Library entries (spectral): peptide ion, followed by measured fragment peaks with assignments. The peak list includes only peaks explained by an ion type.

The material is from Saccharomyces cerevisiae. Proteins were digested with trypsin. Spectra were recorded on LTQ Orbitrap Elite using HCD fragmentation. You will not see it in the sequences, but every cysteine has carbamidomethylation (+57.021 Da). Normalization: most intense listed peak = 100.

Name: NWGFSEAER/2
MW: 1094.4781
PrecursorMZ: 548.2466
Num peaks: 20
120.0814 1 immonium F
159.0914 7 immonium W
175.1198 3 y1
273.1347 46 a2
283.1213 2 b2-H2O
284.1018 6 b2-NH3
301.1295 19 b2
341.1249 1 b3-NH3
358.1512 6 b3
375.1998 5 y3
482.7113 6 y8-NH3++
491.2288 4 y8++
504.2396 6 y4
539.2421 2 prec-H2O++
539.7355 7 prec-NH3++
591.2734 18 y5
720.3392 2 y6-H2O
738.3411 16 y6
777.3608 2 y7-H2O
795.3639 100 y7
Probability correct: 99%

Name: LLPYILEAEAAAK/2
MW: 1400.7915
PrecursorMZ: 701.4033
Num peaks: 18
199.1806 24 a2
227.1754 13 b2
233.1285 15 int PY-CO
261.1236 32 int PY
374.2081 17 int LPY
459.2992 2 a4
487.2908 7 b4
560.3050 8 y6
588.3185 100 y11++
600.3732 4 b5
644.8659 5 y12++
687.3719 2 int PYILEA
689.3456 17 y7
713.4661 3 b6
802.4315 32 y8
915.5168 27 y9
1078.5718 13 y10
1175.6309 39 y11
Probability correct: 99%